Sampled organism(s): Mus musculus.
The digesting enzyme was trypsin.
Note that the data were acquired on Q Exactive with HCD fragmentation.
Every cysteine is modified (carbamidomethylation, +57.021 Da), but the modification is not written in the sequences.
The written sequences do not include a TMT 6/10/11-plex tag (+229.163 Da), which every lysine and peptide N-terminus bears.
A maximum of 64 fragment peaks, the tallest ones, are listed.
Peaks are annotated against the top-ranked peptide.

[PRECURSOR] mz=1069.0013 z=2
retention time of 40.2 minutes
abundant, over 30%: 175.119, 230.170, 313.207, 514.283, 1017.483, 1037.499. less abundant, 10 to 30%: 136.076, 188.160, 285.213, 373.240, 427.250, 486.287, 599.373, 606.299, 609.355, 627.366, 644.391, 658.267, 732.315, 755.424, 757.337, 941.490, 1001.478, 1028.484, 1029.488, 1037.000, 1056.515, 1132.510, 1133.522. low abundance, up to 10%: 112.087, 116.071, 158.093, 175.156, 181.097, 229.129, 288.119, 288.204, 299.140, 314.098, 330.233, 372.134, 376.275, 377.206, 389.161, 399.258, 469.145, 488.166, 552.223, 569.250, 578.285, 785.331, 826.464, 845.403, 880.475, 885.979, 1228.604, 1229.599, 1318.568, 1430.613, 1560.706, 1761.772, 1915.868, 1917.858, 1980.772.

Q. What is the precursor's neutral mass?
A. Neutral mass = 2 × (m/z − 1.00728) = 2135.988 Da.

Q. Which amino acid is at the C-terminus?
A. The residue is arginine (R).

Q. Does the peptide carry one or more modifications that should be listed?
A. Yes; oxidation on M1.

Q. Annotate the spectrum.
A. 175.119 -> y1; 569.250 -> y4; 732.315 -> y5; 845.403 -> y6; 1017.483 -> y8; 1132.510 -> y9; 1318.568 -> y11; 377.206 -> b1; 578.285 -> b3; 158.093 -> y1-NH3; 229.129 -> y2-NH3; 389.161 -> y3-NH3; 552.223 -> y4-NH3; 427.250 -> b2-CH4SO; 514.283 -> b3-CH4SO; 627.366 -> b4-CH4SO; 755.424 -> b5-CH4SO; 826.464 -> b6-CH4SO; 941.490 -> b7-CH4SO; 1056.515 -> b8-CH4SO; 1228.604 -> b10-CH4SO; 1037.000 -> precursor-CH4SO++; 112.087 -> immonium R-NH3; 136.076 -> immonium Y; 230.170 -> cleaved tag; 1037.499 -> precursor-CH4SO++ isotope; 1133.522 -> y9 isotope; 1229.599 -> b10-CH4SO isotope

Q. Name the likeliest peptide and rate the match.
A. M(+15.99)NSLQADDTAIYYCAR, 99%